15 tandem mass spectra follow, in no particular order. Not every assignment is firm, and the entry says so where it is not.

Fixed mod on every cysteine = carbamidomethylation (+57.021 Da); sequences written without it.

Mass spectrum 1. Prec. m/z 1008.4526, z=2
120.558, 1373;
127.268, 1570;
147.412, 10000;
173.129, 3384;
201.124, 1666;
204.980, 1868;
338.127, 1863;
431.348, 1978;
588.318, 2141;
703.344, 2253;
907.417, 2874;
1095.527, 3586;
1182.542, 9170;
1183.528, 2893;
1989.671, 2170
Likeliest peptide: SISESSNQSSTGFDINEGR via the M+1 peak
Posterior probability: 0.90
Peak assignments:
- 1182.542: y11
- 1095.527: y10
- 173.129: a2
- 907.417: y8
- 703.344: y6
- 588.318: y5
- 201.124: b2

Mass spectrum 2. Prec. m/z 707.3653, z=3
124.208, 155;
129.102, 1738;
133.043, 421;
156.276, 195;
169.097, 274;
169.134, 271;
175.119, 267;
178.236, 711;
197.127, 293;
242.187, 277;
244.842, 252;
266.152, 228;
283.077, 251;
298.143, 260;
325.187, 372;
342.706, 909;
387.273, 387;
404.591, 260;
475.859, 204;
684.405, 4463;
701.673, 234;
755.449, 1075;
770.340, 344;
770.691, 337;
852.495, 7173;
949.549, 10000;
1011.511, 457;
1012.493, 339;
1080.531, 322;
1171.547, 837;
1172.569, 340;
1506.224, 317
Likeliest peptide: IKPVQSEDNCPPAPAEVLR
Posterior probability: 0.90
Peak assignments:
- 949.549: y9
- 852.495: y8
- 684.405: y6
- 755.449: y7
- 342.706: y6(2+)
- 1171.547: b10
- 1011.511: b9
- 133.043: imm(C(cam))
- 387.273: y3
- 325.187: int PVQ
- 197.127: int PV
- 242.187: b2
- 169.097: int PA
- 169.134: int PV-CO
- 175.119: y1
- 298.143: int PAE
- 266.152: int PPA

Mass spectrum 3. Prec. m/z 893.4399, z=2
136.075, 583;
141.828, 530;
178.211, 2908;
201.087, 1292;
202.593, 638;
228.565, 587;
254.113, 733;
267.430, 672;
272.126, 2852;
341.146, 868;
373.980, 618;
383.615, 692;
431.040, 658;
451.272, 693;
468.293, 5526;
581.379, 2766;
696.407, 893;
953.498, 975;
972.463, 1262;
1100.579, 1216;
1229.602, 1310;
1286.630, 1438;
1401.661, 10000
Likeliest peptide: EAALN(deam)GEFEQDLPPVR
Posterior probability: 0.90
Peak assignments:
- 1401.661: y12
- 468.293: y4
- 272.126: b3
- 581.379: y5
- 1286.630: y11
- 1229.602: y10
- 201.087: b2
- 1100.579: y9
- 953.498: y8
- 696.407: y6
- 254.113: b3-H2O
- 451.272: y4-NH3

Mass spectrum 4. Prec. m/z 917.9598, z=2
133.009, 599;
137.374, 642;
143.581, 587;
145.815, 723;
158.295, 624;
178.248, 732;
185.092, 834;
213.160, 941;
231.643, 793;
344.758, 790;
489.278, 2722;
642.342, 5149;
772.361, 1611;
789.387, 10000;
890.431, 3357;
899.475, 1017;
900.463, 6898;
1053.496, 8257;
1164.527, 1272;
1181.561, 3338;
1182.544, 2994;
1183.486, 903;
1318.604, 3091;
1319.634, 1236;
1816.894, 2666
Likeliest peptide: VLTTTHQYTQGDNSLR via the M+1 peak
Posterior probability: 0.90
Peak assignments:
- 789.387: y7
- 1053.496: y9
- 890.431: y8
- 1181.561: y10
- 1318.604: y11
- 489.278: y4
- 772.361: y7-NH3
- 1164.527: y10-NH3
- 213.160: b2

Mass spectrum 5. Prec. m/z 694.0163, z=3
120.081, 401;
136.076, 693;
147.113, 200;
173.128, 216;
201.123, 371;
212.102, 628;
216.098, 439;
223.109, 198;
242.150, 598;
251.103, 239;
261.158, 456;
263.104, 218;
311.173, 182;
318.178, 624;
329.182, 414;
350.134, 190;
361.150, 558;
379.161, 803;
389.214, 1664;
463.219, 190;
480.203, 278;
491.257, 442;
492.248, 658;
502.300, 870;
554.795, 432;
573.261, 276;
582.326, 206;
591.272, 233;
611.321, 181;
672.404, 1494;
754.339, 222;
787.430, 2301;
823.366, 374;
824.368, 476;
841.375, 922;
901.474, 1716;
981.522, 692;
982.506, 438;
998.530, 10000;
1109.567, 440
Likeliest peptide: YSQLFDSLQPNN(deam)GLIAGNK
Posterior probability: 0.98
Peak assignments:
- 998.530: y10
- 787.430: y8
- 901.474: y9
- 389.214: y4
- 672.404: y7
- 841.375: b7
- 502.300: y5
- 379.161: b3
- 136.076: imm(Y)
- 492.248: b4
- 212.102: int PN
- 318.178: y3
- 242.150: int QL
- 361.150: b3-H2O
- 261.158: y2
- 491.257: y10-NH3(2+)
- 1109.567: y11-NH3
- 216.098: int SQ
- 329.182: int SQL
- 120.081: imm(F)
- 823.366: b7-H2O
- 201.123: int SL
- 251.103: b2
- 754.339: b6
- 263.104: int FD
- 173.128: int SL-CO
- 147.113: y1
- 223.109: a2
- 463.219: int LFDS
- 350.134: int FDS
- 311.173: int SQL-H2O

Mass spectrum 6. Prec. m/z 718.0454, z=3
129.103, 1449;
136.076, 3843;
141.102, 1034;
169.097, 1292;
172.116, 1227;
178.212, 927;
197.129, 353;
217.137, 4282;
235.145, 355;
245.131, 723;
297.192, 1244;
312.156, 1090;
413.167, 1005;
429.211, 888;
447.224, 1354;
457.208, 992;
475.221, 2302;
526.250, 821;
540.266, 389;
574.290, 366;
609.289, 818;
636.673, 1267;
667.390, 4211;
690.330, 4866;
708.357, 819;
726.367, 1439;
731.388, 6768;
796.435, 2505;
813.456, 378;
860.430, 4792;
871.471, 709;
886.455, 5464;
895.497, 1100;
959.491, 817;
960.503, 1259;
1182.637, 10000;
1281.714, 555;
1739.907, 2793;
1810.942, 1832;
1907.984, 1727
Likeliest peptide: MLPAN(deam)ELTVPAKPVPEETSK
Posterior probability: 0.85
Peak assignments:
- 1182.637: y11
- 886.455: y8
- 690.330: y6
- 217.137: a2
- 1739.907: y16
- 1810.942: y17
- 1907.984: y18
- 129.103: y1-H2O
- 169.097: int PA
- 636.673: y18(3+)
- 297.192: int PAK
- 141.102: int PA-CO
- 413.167: int PAN(deam)E
- 526.250: int PAN(deam)EL
- 245.131: b2
- 1281.714: y12
- 197.129: int VP

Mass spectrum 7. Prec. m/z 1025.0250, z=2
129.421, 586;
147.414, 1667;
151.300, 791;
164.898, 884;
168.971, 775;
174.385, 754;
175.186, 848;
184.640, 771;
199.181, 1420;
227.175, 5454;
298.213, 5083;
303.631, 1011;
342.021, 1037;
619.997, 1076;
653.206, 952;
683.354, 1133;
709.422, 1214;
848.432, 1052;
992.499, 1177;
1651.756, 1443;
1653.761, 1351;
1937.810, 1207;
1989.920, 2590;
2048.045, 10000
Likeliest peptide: LLAVNDTDITHATHEQAAK via the M+1 peak
Posterior probability: 0.90
Peak assignments:
- 2048.045: prec
- 227.175: b2
- 298.213: b3
- 1651.756: y15
- 199.181: a2
- 992.499: y9
- 683.354: y6

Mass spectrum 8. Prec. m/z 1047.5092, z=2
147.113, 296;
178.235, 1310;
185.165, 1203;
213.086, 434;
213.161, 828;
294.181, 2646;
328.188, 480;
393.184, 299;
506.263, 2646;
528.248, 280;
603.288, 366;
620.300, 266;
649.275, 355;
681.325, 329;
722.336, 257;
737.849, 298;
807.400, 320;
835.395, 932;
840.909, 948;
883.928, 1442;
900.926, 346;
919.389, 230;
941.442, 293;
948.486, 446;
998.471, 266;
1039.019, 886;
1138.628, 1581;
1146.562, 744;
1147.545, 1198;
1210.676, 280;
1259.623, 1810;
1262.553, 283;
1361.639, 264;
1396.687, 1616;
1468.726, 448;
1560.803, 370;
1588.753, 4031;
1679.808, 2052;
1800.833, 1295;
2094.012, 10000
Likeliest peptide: VLDSPDAHLVYELNPDFK + a sodium ion in place of a proton (+21.982 Da) (site open)
Posterior probability: 0.90
Peak assignments:
- 2094.012: prec
- 1588.753: b14
- 294.181: y2
- 506.263: y4
- 1679.808: y14
- 1259.623: y10
- 1396.687: y11
- 883.928: y15(2+)
- 1800.833: b16
- 185.165: a2
- 835.395: b8
- 1039.019: prec-NH3(2+)
- 213.161: b2
- 1146.562: y9
- 328.188: b3
- 948.486: b9
- 213.086: int PD
- 603.288: y5-NH3
- 900.926: b16(2+)
- 681.325: b12(2+)
- 807.400: a8
- 737.849: b13(2+)
- 147.113: y1
- 941.442: y16(2+)
- 620.300: y5
- 1361.639: b12

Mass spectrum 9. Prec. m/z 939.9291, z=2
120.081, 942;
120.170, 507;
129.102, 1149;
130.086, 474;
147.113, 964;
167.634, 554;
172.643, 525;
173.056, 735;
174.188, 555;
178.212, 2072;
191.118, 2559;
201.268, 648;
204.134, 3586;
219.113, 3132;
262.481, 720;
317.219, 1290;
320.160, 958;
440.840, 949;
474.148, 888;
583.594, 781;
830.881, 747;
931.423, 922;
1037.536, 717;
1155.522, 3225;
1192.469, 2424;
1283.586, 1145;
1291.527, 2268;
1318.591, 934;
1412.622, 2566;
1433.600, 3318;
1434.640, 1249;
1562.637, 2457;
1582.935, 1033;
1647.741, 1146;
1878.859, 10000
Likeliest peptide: FATFEQGTVWEDELGK + a sodium ion in place of a proton (+21.982 Da) (site open)
Posterior probability: 0.90
Peak assignments:
- 1878.859: prec
- 204.134: y2
- 1433.600: b12
- 1155.522: y10
- 219.113: b2
- 1412.622: y12
- 191.118: a2
- 1562.637: b13
- 317.219: y3
- 129.102: y1-H2O
- 1283.586: y11
- 147.113: y1
- 320.160: b3
- 120.081: imm(F)
- 931.423: prec-NH3(2+)
- 830.881: y14(2+)
- 130.086: y1-NH3

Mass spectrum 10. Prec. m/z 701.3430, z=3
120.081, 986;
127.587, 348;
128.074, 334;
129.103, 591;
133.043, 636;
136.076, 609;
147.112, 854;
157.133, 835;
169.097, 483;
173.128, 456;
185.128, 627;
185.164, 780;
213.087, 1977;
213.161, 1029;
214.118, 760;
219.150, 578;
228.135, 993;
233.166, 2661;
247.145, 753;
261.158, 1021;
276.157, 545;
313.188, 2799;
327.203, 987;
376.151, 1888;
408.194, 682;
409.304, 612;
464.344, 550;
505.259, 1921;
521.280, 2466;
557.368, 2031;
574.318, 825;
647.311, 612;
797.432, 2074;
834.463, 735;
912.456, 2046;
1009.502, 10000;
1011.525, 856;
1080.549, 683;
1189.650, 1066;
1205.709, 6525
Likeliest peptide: FINSGQTCIAPDYILCTK via the M+1 peak
Posterior probability: 0.99
Peak assignments:
- 1009.502: y8
- 233.166: a2
- 521.280: y4
- 797.432: y6
- 912.456: y7
- 213.087: int PD
- 505.259: y8(2+)
- 376.151: int PDY
- 261.158: b2
- 228.135: int IN
- 120.081: imm(F)
- 147.112: y1
- 157.133: int IA-CO
- 1080.549: y9
- 408.194: y3
- 133.043: imm(C(cam))
- 185.128: int IA
- 647.311: b6
- 136.076: imm(Y)
- 129.103: y1-H2O
- 169.097: int AP

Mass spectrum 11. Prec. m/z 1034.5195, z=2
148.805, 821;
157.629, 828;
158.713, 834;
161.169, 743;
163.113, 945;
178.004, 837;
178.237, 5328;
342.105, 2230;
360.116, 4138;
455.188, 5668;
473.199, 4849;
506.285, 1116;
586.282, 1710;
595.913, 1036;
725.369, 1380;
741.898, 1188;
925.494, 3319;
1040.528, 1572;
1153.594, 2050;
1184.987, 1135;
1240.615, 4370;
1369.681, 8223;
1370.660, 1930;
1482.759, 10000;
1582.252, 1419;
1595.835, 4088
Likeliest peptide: (carb)-DNSLLLESLDLSHNEIGR
Posterior probability: 0.70
Also possible: (carb)-DNSILLESLDLSHNEIGR 0.15
Peak assignments (first sequence):
- 1482.759: y13
- 1369.681: y12
- 455.188: b4-H2O
- 473.199: b4
- 1240.615: y11
- 360.116: b3
- 1595.835: y14
- 925.494: y8
- 342.105: b3-H2O
- 1153.594: y10
- 586.282: b5
- 1040.528: y9
- 725.369: y6

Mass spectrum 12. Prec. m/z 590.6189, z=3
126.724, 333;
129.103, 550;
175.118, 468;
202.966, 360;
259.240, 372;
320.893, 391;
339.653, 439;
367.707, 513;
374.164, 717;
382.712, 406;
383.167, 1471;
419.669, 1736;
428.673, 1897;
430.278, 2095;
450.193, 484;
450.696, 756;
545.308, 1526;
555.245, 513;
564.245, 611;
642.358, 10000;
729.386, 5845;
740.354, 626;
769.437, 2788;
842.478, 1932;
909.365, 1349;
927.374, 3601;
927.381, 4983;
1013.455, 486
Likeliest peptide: AHREDCSALSPDAIAR via the M+1 peak
Posterior probability: 0.90
Peak assignments:
- 642.358: y6
- 729.386: y7
- 927.374: b8
- 430.278: y4
- 842.478: y8
- 428.673: b7(2+)
- 419.669: b7-H2O(2+)
- 545.308: y5
- 909.365: b8-H2O
- 564.245: b10(2+)
- 555.245: b10-H2O(2+)
- 175.118: y1

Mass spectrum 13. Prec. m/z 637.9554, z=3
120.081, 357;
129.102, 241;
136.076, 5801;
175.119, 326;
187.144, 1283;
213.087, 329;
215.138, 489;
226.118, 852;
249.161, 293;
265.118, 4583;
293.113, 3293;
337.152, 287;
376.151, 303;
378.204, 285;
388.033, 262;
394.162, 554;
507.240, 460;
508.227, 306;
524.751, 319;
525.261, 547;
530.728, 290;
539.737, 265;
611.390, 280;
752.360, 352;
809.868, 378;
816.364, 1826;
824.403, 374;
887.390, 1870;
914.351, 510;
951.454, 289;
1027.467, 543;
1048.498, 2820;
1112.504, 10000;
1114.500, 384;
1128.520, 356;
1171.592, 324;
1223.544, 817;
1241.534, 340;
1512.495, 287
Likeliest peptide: YETLYEPQAGNWM(ox)HR via the M+1 peak
Posterior probability: 0.85
Also possible: YETLYEPQAGNW(ox)MHR via the M+1 peak 0.15
Peak assignments (first sequence):
- 1112.504: y9
- 136.076: imm(Y)
- 265.118: a2
- 293.113: b2
- 1048.498: y9-CH4SO
- 887.390: y7
- 816.364: y6
- 187.144: int TL-CO
- 226.118: int PQ
- 1223.544: y10-H2O
- 394.162: b3
- 215.138: int TL
- 507.240: b4
- 809.868: y13(2+)
- 752.360: y6-CH4SO
- 1241.534: y10
- 175.119: y1
- 508.227: y8(2+)
- 376.151: b3-H2O
- 951.454: y8-CH4SO
- 378.204: int TLY

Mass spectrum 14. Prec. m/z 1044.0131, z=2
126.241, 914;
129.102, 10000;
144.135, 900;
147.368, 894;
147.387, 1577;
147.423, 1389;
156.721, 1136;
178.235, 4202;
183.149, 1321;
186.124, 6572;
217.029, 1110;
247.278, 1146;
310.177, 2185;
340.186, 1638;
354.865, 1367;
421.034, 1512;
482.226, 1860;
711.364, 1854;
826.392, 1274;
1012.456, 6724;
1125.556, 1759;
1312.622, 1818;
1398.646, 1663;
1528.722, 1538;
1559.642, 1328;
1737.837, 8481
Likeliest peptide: YGKPLESWIADDTKGDYK via the M+1 peak
Posterior probability: 0.90
Peak assignments:
- 129.102: y1-H2O
- 1737.837: y15
- 1012.456: y9
- 310.177: y2
- 482.226: y4
- 711.364: y6
- 1125.556: y10
- 1398.646: y12
- 340.186: int PLE
- 826.392: y7

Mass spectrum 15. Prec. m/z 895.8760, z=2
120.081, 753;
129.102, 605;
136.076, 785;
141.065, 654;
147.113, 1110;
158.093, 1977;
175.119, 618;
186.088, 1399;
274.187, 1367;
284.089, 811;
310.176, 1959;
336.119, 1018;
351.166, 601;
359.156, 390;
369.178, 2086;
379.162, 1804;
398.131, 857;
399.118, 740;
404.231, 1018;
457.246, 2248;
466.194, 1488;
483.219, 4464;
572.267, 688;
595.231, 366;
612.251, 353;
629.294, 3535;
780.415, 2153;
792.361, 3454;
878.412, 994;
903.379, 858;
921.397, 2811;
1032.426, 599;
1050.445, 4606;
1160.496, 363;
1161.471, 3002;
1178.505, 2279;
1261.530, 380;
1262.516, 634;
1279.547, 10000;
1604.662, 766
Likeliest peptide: N(-nh3)ADDITQEEYGDFYK
Posterior probability: 0.30
Peak assignments:
- 1279.547: y10
- 1050.445: y8
- 629.294: y5
- 792.361: y6
- 1161.471: y9-NH3
- 921.397: y7
- 1178.505: y9
- 457.246: y3
- 310.176: y2
- 147.113: y1
- 336.119: int YGD
- 903.379: y7-H2O
- 284.089: b3
- 136.076: imm(Y)
- 1604.662: y13-H2O
- 120.081: imm(F)
- 399.118: b4
- 572.267: y4
- 141.065: a2
- 1262.516: y10-NH3
- 129.102: y1-H2O
- 1032.426: y8-H2O
- 359.156: int TQE
- 1261.530: y10-H2O
- 595.231: b6-H2O
- 1160.496: y9-H2O

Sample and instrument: The study's record names Spodoptera frugiperda and Trichoplusia ni. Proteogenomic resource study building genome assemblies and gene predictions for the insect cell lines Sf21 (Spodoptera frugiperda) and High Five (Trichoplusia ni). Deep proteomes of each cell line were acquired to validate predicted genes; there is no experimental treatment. The proteins underwent trypsin digestion. These are deconvoluted peaks, so an ion of higher charge, the precursor included, can appear at its 1+ m/z.